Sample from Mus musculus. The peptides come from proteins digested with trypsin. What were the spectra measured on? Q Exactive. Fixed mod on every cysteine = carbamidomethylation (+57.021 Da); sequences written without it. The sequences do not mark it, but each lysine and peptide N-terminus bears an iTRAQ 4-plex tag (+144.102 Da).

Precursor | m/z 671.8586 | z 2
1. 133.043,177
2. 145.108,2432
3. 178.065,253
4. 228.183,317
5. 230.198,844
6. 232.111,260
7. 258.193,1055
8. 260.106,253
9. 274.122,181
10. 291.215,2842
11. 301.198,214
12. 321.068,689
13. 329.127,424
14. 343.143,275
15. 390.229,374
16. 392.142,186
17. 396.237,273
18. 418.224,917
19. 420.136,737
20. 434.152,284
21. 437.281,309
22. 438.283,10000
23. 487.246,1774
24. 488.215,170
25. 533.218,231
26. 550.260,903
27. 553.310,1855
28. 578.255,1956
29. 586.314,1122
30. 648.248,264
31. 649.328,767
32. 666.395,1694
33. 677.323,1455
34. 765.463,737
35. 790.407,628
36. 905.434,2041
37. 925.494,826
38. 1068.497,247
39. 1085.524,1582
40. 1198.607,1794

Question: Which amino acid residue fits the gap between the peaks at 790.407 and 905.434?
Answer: With a residue mass of 115.027, aspartate (D) matches the gap of 115.027.

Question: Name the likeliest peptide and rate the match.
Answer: LCCVLDFK
Confidence in the match: 0.99

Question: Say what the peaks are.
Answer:
438.283  y2
291.215  y1
145.108  intact tag
905.434  b6
578.255  b3
553.310  y3
666.395  y4
1085.524  y7
677.323  b4
258.193  b1
418.224  b2
550.260  a3
230.198  a1
925.494  y6
649.328  a4
420.136  internal-CCV
765.463  y5
321.068  internal-CC
790.407  b5
390.229  a2
232.111  internal-CV-CO
260.106  internal-CV
1068.497  y7-NH3
533.218  internal-CCVL
133.043  immonium C(cam)
488.215  internal-CVLD

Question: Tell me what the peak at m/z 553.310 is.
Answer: m/z 553.310 is y3: the last 3 residues (DFK), charge 1+.

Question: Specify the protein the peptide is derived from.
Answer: Beta-defensin 22 (Defb22, Q8BVC1), residues 57 to 64.

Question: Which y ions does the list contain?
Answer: y1, y2, y3, y4, y5, y6 and y7.

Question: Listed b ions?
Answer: b1, b2, b3, b4, b5 and b6.